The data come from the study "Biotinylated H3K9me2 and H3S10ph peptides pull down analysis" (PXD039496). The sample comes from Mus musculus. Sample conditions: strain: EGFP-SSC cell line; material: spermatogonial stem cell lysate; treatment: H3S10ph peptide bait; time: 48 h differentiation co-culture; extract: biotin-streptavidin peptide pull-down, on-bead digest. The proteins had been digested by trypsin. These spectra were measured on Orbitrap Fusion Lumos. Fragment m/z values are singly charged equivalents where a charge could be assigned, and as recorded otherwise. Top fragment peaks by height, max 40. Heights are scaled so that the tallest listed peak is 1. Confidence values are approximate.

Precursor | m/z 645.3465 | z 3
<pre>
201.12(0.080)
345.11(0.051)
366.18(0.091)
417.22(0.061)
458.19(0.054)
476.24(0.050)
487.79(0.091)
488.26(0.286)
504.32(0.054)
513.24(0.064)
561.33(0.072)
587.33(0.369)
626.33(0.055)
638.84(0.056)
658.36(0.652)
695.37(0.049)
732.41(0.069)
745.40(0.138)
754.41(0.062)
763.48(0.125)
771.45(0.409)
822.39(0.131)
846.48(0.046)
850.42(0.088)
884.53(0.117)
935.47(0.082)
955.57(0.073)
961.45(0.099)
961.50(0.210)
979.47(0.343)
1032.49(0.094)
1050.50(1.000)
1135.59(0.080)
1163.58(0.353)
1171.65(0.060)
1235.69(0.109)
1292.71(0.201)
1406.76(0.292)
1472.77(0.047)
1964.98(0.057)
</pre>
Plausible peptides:
* DIHFLHSEALLAVAQNR, confident
Formula: C86H136N26O25; Monoisotopic mass: 1933.0170 Da; Share of listed intensity explained: 69%; Cleavages seen: 12 of 16; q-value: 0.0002; Source protein: WD repeat-containing protein 46 (Wdr46, Q9Z0H1); Protein positions: 240-256; Stretches of unproven order: D1-H3, Q15-R17
Explained peaks:
1050.50,b9
658.36,y6
771.45,y7
587.33,y5
1163.58,b10
979.47,b8
488.26,y4
884.53,y8
961.45,b8-H2O
1032.49,b9-H2O
366.18,b3
850.42,b7
1135.59,a10
201.12,a2
955.57,y9
513.24,b4
417.22,y3
1171.65,y11
638.84,b11 2+
626.33,b5